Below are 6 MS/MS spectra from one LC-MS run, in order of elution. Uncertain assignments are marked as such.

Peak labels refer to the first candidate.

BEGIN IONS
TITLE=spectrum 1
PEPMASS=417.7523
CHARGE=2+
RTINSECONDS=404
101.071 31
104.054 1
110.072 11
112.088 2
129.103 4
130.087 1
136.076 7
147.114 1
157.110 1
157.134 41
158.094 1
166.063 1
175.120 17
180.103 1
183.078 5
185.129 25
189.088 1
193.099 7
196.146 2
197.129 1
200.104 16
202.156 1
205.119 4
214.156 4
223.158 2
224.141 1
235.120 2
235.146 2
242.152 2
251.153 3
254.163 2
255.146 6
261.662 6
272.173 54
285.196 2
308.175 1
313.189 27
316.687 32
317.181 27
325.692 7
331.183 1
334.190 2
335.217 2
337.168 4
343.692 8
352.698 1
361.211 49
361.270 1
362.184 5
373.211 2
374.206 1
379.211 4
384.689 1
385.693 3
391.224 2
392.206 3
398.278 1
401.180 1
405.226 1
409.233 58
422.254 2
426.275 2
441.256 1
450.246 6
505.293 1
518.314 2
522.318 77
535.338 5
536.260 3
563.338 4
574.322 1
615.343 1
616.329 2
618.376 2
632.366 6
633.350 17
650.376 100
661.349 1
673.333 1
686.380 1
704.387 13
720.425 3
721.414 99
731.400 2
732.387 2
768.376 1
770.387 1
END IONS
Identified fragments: 101.07 imm Q, 110.07 imm H, 112.09 imm R-NH3, 157.11 y1-H2O, 157.13 a2, 158.09 y1-NH3, 175.12 y1, 185.13 b2, 200.10 internal AQ, 214.16 internal QI-CO, 223.16 internal IH-CO, 235.12 internal HP, 242.15 internal QI, 251.15 internal IH, 254.16 y2-H2O, 255.15 y2-NH3, 261.66 y4++, 272.17 y2, 285.20 a3, 313.19 b3, 317.18 y5-NH3++, 325.69 y5++, 352.70 y6-NH3++, 361.21 y6++, 379.21 internal QIH, 391.22 y3-H2O, 392.21 y3-NH3, 398.28 a4, 409.23 y3, 426.28 b4, 450.25 internal AQIH, 505.29 y4-NH3, 522.32 y4, 535.34 a5, 563.34 b5, 633.35 y5-NH3, 650.38 y5, 704.39 y6-NH3, 721.41 y6
Leading candidate: IAQIHPR
Reliability: 99%
Lower-ranked matches: none in contention
Modified residues: none | Protein match: Aminotransferase class I and II (DEACI_2848, A0A8S0Y3K8) | Protein positions: 295-301 | Organism: Acididesulfobacillus acetoxydans | Residues the ladder does not order: none

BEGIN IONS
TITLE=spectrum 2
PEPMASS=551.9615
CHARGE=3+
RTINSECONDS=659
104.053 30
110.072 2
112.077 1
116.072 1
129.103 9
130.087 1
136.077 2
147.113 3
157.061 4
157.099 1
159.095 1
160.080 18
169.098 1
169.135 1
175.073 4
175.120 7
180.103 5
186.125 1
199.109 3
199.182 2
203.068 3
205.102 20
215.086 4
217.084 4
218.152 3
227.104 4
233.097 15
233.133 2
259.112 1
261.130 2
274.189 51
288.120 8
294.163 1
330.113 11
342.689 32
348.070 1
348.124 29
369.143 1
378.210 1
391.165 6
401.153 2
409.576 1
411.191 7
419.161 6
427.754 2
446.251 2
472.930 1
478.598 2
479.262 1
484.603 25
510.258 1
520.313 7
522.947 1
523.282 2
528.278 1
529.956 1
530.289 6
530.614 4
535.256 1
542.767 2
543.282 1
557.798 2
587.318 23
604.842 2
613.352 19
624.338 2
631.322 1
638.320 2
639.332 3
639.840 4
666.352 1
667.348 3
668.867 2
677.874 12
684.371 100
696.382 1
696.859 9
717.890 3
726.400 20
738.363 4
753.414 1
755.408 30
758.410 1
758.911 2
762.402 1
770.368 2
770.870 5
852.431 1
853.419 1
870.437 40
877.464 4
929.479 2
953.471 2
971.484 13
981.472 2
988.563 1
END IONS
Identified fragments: 110.07 imm H, 159.10 imm W, 175.07 a2, 175.12 y1, 203.07 b2, 427.75 y7++, 484.60 y12+++, 520.31 y9++, 522.95 y13+++, 523.28 y13+++ iso1, 604.84 y10-NH3++, 613.35 y10++, 668.87 y11-H2O++, 677.87 y11++, 717.89 y12-NH3++, 726.40 y12++
Leading candidate: SDPEWGKHSLVSRR
Reliability: 90%
Lower-ranked matches: none in contention
Modified residues: none | Protein match: L-aspartate oxidase (DEACI_0555, A0A8S0WVX0) | Protein positions: 530-543 | Organism: Acididesulfobacillus acetoxydans | Residues the ladder does not order: G6-K7, H8-R13
Probable second peptide in the scan: MTDAPPTDVR/2 at m/z 551.77, with 233.10 b2, 274.19 y2, 348.12 b3, 419.16 b4, 587.32 y5, 684.37 y6, 755.41 y7, 870.44 y8, 971.48 y9

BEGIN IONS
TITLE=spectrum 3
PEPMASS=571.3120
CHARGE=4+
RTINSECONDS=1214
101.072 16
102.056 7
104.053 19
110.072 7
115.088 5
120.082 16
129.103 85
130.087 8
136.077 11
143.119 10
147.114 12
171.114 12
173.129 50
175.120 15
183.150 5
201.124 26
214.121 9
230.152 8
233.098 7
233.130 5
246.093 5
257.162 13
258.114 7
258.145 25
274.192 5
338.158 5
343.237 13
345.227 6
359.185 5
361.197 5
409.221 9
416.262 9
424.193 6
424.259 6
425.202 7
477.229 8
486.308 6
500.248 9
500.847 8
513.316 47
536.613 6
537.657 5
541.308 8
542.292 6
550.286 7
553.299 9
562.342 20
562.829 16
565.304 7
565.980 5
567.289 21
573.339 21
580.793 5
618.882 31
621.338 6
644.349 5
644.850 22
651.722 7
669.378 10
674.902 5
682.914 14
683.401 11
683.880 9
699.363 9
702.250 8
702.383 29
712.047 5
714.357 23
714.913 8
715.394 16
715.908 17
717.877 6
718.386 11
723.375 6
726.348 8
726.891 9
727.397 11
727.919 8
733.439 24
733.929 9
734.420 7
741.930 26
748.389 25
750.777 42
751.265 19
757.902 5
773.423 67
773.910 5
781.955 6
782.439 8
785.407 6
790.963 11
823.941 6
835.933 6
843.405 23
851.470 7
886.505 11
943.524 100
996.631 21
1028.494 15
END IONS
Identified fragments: 101.07 imm Q, 102.06 imm E, 104.05 imm M, 175.12 y1, 233.10 a2, 257.16 y5++, 345.23 y3, 361.20 a3, 416.26 y4, 513.32 y5, 562.34 y10++, 618.88 y11++, 682.91 y12++, 733.44 y13++, 781.96 y14-NH3++, 835.93 b14++
Leading candidate: MEKDQANTQLNRLQVPAGIR
Reliability: 99%
Lower-ranked matches: none in contention
Modified residues: none | Protein match: Histidine biosynthesis bifunctional protein HisIE (hisI, A0A8S0WQ58) | Protein positions: 1-20 | Organism: Acididesulfobacillus acetoxydans | Residues the ladder does not order: M1-N7, N11-Q14, G18-I19
Probable second peptide in the scan: LGQEFSAYAR/2 at m/z 571.29, with 171.11 b2, 409.22 y3, 567.29 y5, 714.36 y6, 843.41 y7

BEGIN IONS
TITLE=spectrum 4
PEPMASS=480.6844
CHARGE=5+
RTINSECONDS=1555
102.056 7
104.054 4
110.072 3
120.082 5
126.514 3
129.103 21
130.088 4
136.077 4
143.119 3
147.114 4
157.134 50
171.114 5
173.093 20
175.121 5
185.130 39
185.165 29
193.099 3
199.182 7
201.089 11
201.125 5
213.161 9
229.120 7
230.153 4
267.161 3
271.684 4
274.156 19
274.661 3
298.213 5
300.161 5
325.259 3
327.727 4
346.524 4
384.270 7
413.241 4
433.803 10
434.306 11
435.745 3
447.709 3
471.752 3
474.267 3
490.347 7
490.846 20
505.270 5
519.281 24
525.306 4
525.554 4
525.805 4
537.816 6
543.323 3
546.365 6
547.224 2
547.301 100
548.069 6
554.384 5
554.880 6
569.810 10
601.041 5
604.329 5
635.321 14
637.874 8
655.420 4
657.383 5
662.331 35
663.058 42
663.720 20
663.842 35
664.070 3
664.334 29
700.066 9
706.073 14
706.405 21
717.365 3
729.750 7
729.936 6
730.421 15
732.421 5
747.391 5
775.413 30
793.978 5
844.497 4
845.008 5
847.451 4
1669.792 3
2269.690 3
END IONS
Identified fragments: 102.06 imm E, 129.10 y1-H2O, 130.09 y1-NH3, 147.11 y1, 185.17 a2, 201.13 y2-NH3, 213.16 b2, 413.24 b4, 505.27 y5, 537.82 y10++, 601.04 y17+++, 604.33 y6, 637.87 y12++, 663.06 y19+++, 706.07 y20+++, 706.41 y20+++ iso1, 729.75 y21+++, 729.94 y14++, 732.42 y7, 793.98 y15++, 844.50 y16++, 847.45 y8
Leading candidate: VLAEGELTKALTVKVDKVSEAAK
Reliability: 99%
Lower-ranked matches: none in contention
Modified residues: none | Protein match: Large ribosomal subunit protein uL15 (rplO, A0A8S0X3J8) | Protein positions: 112-134 | Organism: Acididesulfobacillus acetoxydans | Residues the ladder does not order: V1-L2, G5-E6, A10-L11, T12-V13, K14-V15, S19-A22

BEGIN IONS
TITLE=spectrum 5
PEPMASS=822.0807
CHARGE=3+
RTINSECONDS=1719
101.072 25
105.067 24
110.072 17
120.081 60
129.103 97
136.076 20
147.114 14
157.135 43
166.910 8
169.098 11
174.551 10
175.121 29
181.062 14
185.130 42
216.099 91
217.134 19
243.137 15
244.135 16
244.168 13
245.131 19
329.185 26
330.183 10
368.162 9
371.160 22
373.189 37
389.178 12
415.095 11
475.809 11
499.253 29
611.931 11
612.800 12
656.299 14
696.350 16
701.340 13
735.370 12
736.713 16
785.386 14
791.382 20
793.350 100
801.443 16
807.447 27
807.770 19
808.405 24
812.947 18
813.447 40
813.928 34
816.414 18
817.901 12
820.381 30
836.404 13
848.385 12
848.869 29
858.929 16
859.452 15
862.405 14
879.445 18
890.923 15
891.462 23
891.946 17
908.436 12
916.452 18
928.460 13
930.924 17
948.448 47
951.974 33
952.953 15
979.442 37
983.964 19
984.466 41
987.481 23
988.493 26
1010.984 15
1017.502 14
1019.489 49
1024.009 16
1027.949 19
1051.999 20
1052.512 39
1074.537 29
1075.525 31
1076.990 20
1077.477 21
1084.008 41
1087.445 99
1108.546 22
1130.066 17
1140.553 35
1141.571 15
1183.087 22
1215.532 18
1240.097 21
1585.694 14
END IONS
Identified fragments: 101.07 imm Q, 110.07 imm H, 136.08 imm Y, 157.14 a2, 175.12 y1, 185.13 b2, 858.93 y14-CH4SO++, 890.92 y14++, 916.45 y15-CH4SO++, 948.45 y15++, 983.96 y16++, 984.47 y16++ iso1, 987.48 y17-CH4SO++, 1010.98 y17-NH3++, 1019.49 y17++, 1084.01 y18++, 1108.55 y19-CH4SO++, 1140.55 y19++
Leading candidate: AIIEAADTVTM(+15.99)MEEIRHAYQR
Reliability: 50%
Lower-ranked matches: AIIEAADTVTMM(+15.99)EEIRHAYQR [40%]
Same sequence; the site is what is uncertain.
Protein match: Cob(I)yrinic acid a,c-diamide adenosyltransferase (DEACI_1920, A0A8S0XBI1) | Protein positions: 142-162 | Organism: Acididesulfobacillus acetoxydans

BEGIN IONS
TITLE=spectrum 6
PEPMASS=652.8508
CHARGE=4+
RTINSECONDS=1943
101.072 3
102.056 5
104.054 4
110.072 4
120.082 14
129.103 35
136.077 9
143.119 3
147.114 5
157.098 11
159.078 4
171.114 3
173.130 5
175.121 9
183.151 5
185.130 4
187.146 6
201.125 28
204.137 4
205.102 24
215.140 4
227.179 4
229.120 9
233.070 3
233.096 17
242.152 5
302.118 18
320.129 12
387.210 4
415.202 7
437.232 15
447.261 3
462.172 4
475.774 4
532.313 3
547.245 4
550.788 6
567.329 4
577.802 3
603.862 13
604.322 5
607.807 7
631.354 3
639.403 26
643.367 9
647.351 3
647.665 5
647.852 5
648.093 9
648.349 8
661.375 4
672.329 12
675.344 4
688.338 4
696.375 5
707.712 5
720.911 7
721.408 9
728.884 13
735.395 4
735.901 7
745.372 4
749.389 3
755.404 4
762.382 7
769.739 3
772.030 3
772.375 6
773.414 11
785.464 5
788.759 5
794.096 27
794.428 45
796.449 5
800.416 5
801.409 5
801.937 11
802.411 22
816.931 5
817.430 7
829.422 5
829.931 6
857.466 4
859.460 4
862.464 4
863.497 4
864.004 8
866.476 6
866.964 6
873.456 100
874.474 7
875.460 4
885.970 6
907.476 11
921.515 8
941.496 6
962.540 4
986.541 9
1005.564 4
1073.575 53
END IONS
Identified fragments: 101.07 imm Q, 102.06 imm E, 120.08 imm F, 175.12 y1, 201.13 a2, 229.12 b2, 550.79 y10++, 567.33 internal PDRVV, 604.32 y6, 607.81 y11++, 648.35 precursor-H2O++++, 672.33 y12++, 696.38 b6, 728.88 y13++, 794.10 y21+++, 794.43 b14-H2O++, 802.41 y14++, 874.47 b8-H2O, 875.46 y8, 907.48 y16++, 1005.56 b9
Leading candidate: DIPDRVVPIFIENPQRDGPFGAR
Reliability: 90%
Lower-ranked matches: none in contention
Modified residues: none | Protein match: 4-hydroxybenzoyl-CoA reductase subunit alpha (DEACI_1597, A0A8S0WN18) | Protein positions: 730-752 | Organism: Acididesulfobacillus acetoxydans | Residues the ladder does not order: D1-I2, P3-V6, P8-I9, P14-Q15, R16-D17, G18-A22

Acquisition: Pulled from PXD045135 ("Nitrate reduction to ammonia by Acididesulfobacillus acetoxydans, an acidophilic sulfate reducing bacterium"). The sample was obtained from Acididesulfobacillus acetoxydans. Acididesulfobacillus acetoxydans, an acidophilic sulfate reducer, was grown with nitrate or sulfate as electron acceptor to find enzymes of dissimilatory nitrate reduction to ammonium. Comparative proteomics of four biological replicates per condition was performed. Experimental condition: strain: DSM 29876; material: cells; medium: anoxic basal medium with glycerol and yeast extract; time: mid-exponential phase; treatment: sulfate as electron acceptor (20 mM sulfate). Peptides were produced with trypsin as the protease. Instrument used: Orbitrap Exploris 480. Fragmentation used: HCD.